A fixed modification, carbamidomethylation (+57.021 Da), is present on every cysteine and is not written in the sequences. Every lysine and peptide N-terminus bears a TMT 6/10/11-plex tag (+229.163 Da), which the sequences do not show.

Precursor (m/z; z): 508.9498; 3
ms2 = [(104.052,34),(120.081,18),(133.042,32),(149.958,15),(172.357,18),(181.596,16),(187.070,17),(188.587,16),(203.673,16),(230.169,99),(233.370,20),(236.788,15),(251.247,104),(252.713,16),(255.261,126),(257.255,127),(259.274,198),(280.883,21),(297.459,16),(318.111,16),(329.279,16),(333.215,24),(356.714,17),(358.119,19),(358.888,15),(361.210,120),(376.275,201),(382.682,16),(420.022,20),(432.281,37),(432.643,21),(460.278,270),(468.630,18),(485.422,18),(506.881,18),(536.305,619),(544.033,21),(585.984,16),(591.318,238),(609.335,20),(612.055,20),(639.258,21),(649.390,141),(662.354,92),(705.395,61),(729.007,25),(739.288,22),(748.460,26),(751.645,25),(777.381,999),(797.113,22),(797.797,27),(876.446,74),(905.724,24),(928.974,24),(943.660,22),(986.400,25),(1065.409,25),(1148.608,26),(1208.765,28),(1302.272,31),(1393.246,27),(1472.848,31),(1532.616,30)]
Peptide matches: {"MVMADVLCK": "very high"}
Monoisotopic mass: 1523.8280 Da
Precursor error: -0.3 ppm
Intensity explained: 67%
Bonds covered: 8 of 8
Protein match: Leucyl aminopeptidase (MGAL_10B063438, A0A8B6EFR5)
Ion assignments: 376.275 = y1 | 536.305 = y2 | 649.390 = y3 | 748.460 = y4 | 361.210 = b1 | 460.278 = b2 | 591.318 = b3 | 662.354 = b4 | 777.381 = b5 | 876.446 = b6 | 333.215 = a1 | 432.281 = a2 | 187.070 = AD internal | 318.111 = MAD internal | 104.052 = immonium M | 133.042 = immonium C(cam) | 230.169 = whole tag

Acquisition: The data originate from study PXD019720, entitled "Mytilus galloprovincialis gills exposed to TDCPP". The sample is from Mytilus galloprovincialis. The digest was prepared with trypsin. The measurements were made on LTQ Orbitrap Elite.